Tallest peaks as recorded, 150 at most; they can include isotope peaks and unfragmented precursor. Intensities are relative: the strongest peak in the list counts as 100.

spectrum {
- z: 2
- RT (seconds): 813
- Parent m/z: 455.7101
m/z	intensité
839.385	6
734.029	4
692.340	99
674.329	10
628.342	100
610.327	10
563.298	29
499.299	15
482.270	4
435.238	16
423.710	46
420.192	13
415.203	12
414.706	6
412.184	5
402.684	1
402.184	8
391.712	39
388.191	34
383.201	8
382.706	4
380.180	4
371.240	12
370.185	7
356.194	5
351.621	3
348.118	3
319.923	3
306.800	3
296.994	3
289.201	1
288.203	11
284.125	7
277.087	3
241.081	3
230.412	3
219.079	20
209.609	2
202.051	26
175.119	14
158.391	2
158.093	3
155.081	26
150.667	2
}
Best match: AM[Oxidation]EGMSLR - 0.99
PTMs: oxidation on M2
Chemical formula: C35H63N11O13S2
Theoretical neutral mass: 909.4048 Da
Mass error: +0.9 ppm
Explained intensity: 50%
Neutral mass: 909.406 Da
Stretches of unproven order: G4-S6
Interpreted peaks: y_6 (692.340), prec-CH4SO++ (423.710), y_7-CH4SO++ (388.191), y_5 (563.298), b_2-CH4SO (155.081), b_2 (219.079), y_1 (175.119), y_7++ (420.192), y_2 (288.203), y_6-H2O (674.329), b_3-CH4SO (284.125), y_1-NH3 (158.093), b_3 (348.118)

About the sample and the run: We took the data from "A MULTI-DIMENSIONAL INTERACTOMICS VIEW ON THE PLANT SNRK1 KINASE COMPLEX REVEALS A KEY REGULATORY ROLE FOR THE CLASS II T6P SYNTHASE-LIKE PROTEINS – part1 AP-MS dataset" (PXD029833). This one is from Arabidopsis thaliana. The digestion used trypsin.